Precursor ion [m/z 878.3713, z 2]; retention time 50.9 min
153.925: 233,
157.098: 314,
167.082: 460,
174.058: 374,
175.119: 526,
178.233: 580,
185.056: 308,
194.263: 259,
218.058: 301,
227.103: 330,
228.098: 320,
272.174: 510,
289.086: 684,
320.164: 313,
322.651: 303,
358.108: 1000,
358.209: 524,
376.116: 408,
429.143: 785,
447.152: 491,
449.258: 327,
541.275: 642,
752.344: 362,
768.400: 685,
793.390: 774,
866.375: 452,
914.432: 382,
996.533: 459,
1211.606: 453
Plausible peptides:
1) (ac)-MDSASQDINLNS(ph)PNK - 99%
PTMs: acetylation on the N-terminus and phosphorylation on S12
Molecular formula: C67H111N20O31PS
Monoisotopic mass: 1754.7182 Da
Precursor error: +5.6 ppm
Intensity explained: 51%
Bond coverage: 7 of 14
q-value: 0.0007
From protein: Tumor protein D54 (Tpd52l2, Q9CYZ2)
Location: 1-15
Species: Mus musculus
Neutral mass: 1754.728 Da
Order not shown by the fragments: S5-I8, L10-S12, P13-K15
Peaks accounted for:
153.925: 233 (none),
157.098: 314 (none),
167.082: 460 (none),
174.058: 374 (b1),
175.119: 526 (none),
178.233: 580 (none),
185.056: 308 (none),
194.263: 259 (none),
218.058: 301 (none),
227.103: 330 (none),
228.098: 320 (none),
272.174: 510 (none),
289.086: 684 (b2),
320.164: 313 (none),
322.651: 303 (none),
358.108: 1000 (b3-H2O),
358.209: 524 (y3),
376.116: 408 (b3),
429.143: 785 (b4-H2O),
447.152: 491 (b4),
449.258: 327 (none),
541.275: 642 (y5-H3PO4),
752.344: 362 (y6),
768.400: 685 (y7-H3PO4),
793.390: 774 (none),
866.375: 452 (y7),
914.432: 382 (none),
996.533: 459 (none),
1211.606: 453 (y11-H3PO4)

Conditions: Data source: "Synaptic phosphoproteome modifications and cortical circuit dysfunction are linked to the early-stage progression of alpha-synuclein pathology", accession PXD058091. Taxonomy: Mus musculus. The sample: strain: C57; material: sensorimotor cortex homogenate; treatment: monomeric alpha-synuclein (control); time: 3 months post-injection; extract: phosphopeptide enrichment (PolyMAC). enzyme=trypsin. Acquisition details: instrument Orbitrap Fusion Lumos, fragmentation HCD.